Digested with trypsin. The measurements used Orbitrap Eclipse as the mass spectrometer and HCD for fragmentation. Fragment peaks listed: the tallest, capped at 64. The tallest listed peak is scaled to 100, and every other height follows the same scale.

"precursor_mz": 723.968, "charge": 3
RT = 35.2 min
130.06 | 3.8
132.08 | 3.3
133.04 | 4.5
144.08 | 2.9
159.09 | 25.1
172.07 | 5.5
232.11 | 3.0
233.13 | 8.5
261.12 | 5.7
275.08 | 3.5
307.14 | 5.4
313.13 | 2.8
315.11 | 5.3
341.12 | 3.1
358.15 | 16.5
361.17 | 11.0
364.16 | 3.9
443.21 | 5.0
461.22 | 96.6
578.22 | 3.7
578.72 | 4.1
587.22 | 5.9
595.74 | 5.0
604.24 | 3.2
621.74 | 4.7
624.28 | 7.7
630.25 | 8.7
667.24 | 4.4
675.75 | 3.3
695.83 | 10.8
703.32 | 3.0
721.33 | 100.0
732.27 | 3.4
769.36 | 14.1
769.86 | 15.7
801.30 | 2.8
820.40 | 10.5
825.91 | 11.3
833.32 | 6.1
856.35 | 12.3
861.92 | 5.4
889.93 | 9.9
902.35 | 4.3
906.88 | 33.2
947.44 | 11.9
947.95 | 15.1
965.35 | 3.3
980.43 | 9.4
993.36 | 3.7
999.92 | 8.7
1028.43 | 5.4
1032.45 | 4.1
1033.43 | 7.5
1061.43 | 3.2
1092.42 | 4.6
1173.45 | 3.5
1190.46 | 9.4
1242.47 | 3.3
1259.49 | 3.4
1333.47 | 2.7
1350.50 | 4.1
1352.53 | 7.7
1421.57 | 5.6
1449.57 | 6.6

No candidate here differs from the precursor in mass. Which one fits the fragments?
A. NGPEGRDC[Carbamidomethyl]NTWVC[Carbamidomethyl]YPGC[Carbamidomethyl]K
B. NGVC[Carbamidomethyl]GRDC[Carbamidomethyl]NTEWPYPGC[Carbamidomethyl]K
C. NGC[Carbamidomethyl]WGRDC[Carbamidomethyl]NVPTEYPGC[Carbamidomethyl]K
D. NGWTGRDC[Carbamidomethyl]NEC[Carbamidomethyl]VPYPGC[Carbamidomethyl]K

Choice D, NGWTGRDC[Carbamidomethyl]NEC[Carbamidomethyl]VPYPGC[Carbamidomethyl]K.

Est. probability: 99%
Fragment assignments:
  133.04 immonium C(cam)
  144.08 a2
  159.09 immonium W
  172.07 b2
  233.13 internal PY-CO
  261.12 internal PY
  275.08 internal C[Carbamidomethyl]N
  307.14 y2
  315.11 internal PGC[Carbamidomethyl]
  341.12 b3-NH3
  358.15 b3
  361.17 y6++
  364.16 y3
  443.21 y4-H2O
  461.22 y4
  587.22 b10-NH3++
  595.74 b10++
  624.28 y5
  667.24 b11-NH3++
  675.75 b11++
  721.33 y6
  820.40 y7
  856.35 y14++
  906.88 y15++
  980.43 y8
  999.92 y16++
  1028.43 y17++
  1033.43 a9
  1061.43 b9
  1173.45 b10-NH3
  1190.46 b10
  1333.47 b11-NH3
  1350.50 b11
  1421.57 a12
  1449.57 b12